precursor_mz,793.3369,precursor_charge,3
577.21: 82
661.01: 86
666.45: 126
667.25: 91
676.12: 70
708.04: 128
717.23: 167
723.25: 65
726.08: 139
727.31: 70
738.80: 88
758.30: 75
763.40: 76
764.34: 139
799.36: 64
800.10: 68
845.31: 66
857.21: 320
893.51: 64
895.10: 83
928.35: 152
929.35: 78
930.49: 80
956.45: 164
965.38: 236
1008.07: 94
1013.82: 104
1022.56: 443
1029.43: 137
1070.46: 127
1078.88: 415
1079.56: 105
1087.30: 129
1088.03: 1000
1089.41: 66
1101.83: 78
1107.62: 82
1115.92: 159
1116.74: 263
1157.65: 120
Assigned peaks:
* 928.35 = y8
* 1029.43 = y9
* 1157.65 = y10
* 895.10 = y16(2+)
* 930.49 = y17(2+)
* 893.51 = b10
* 726.08 = b15(2+)
* 799.36 = b16(2+)
* 857.21 = b17(2+)
* 965.38 = b19(2+)
* 763.40 = y7-H2O
* 764.34 = y7-NH3
* 1078.88 = b21-H2O(2+)
* 666.45 = y6 or b14-H2O(2+)
* 929.35 = y8 13C
Proposed peptide: ASSTGDATSDLSKQTFDSENMGE
Posterior probability: 99%
Mods: none | Formula: C94H148N26O44S | Precursor error: +1.1 ppm | Matched intensity: 37% | Cleavages seen: 9 of 22 | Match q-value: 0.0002 | Protein match: Probable eukaryotic translation initiation factor 2 subunit beta (tif212, P56329) | Observed mass: 2376.989 Da | Order not fixed by the main ion series: A1-D6, T8-D10, L11-K13, S18-E19, N20-E23

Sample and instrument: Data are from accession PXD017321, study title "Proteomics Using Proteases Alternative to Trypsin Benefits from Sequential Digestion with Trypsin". The biological source of the sample is Schizosaccharomyces pombe OY26. Cells lysed in RIPA with protease inhibitors, short in-gel run on 4-12% Bis-Tris gel, reduction/alkylation, in-gel digestion (AspN or GluC, 16 h), C18 StageTip desalting; nanoLC C18 110 min gradient, Orbitrap Elite, top-20 CID in ion trap. Protein cleavage by Glu-C. Recorded with CID fragmentation (instrument: LTQ Orbitrap Elite). Fragment tolerance: 0.5 m/z.